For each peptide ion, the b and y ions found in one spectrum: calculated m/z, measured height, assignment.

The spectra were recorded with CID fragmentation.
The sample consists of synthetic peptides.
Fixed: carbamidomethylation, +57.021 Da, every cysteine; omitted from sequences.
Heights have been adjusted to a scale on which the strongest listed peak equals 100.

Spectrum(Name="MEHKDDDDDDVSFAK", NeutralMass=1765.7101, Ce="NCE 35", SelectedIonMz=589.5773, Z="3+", ions={
    261.090: (7.69, "b2"),
    365.218: (5.13, "y3"),
    378.653: (15.38, "b6++"),
    398.149: (5.13, "b3"),
    436.166: (15.38, "b7++"),
    448.703: (2.56, "y8++"),
    452.250: (23.07, "y4"),
    493.680: (25.63, "b8++"),
    506.217: (5.13, "y9++"),
    526.244: (5.13, "b4"),
    551.319: (46.14, "y5"),
    563.730: (15.38, "y10++"),
    608.707: (17.94, "b10++"),
    641.271: (2.56, "b5"),
    658.241: (15.38, "b11++"),
    666.346: (17.94, "y6"),
    685.291: (12.82, "y12++"),
    701.757: (5.13, "b12++"),
    753.821: (100.00, "y13++"),
    756.298: (5.13, "b6"),
    775.291: (7.69, "b13++"),
    781.373: (23.07, "y7"),
    810.810: (12.82, "b14++"),
    818.342: (28.20, "y14++"),
    871.325: (2.56, "b7"),
    896.400: (17.94, "y8"),
    1011.427: (15.38, "y9")
})

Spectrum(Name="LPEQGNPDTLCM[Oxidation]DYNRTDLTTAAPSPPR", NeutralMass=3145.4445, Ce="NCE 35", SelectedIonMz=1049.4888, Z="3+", ions={
    340.187: (1.11, "b3"),
    369.224: (1.11, "y3"),
    468.245: (3.33, "b4"),
    525.267: (1.11, "b5"),
    553.309: (11.11, "y5"),
    624.346: (6.67, "y6"),
    639.310: (12.22, "b6"),
    691.873: (2.22, "y13++"),
    695.383: (4.44, "y7"),
    748.894: (4.44, "y14++"),
    796.431: (5.55, "y8"),
    830.426: (26.66, "y15++"),
    851.389: (10.00, "b8"),
    887.940: (6.67, "y16++"),
    897.479: (7.78, "y9"),
    952.437: (1.11, "b9"),
    960.914: (2.22, "b16++"),
    1010.563: (30.00, "y10"),
    1041.473: (3.33, "y18++"),
    1065.521: (2.22, "b10"),
    1068.952: (2.22, "b18++"),
    1098.015: (7.78, "y19++"),
    1125.590: (5.55, "y11"),
    1148.538: (28.88, "y20++"),
    1206.052: (4.44, "y21++"),
    1225.552: (2.22, "b11"),
    1226.638: (5.55, "y12"),
    1254.578: (100.00, "y22++"),
    1262.060: (2.22, "b22++"),
    1297.578: (2.22, "b23++"),
    1311.600: (13.33, "y23++"),
    1372.587: (5.55, "b12"),
    1389.621: (2.22, "b25++"),
    1438.147: (5.55, "b26++"),
    1487.614: (3.33, "b13"),
    1517.188: (2.22, "y27++")
})

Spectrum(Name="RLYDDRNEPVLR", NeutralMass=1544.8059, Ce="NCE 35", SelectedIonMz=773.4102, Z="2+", ions={
    442.259: (2.63, "y7++"),
    484.324: (28.96, "y4"),
    531.752: (7.89, "b8++"),
    548.283: (100.00, "b4"),
    580.278: (5.26, "b9++"),
    613.367: (2.63, "y5"),
    638.818: (2.63, "y10++"),
    663.310: (39.48, "b5"),
    686.354: (39.48, "b11++"),
    695.360: (65.77, "y11++"),
    727.410: (10.53, "y6"),
    883.511: (34.20, "y7"),
    933.454: (2.63, "b7"),
    998.538: (65.77, "y8"),
    1062.496: (7.89, "b8"),
    1371.702: (2.63, "b11")
})

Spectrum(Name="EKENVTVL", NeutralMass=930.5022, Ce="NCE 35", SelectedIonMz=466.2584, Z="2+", ions={
    132.102: (7.55, "y1"),
    231.170: (54.74, "y2"),
    332.218: (100.00, "y3"),
    351.177: (1.89, "b6++"),
    387.187: (24.52, "b3"),
    400.711: (56.59, "b7++"),
    401.737: (18.87, "y7++"),
    431.286: (9.44, "y4"),
    501.230: (3.78, "b4"),
    545.329: (3.78, "y5"),
    600.299: (45.29, "b5"),
    674.372: (9.44, "y6"),
    701.346: (32.08, "b6"),
    800.415: (84.91, "b7"),
    802.467: (1.89, "y7")
})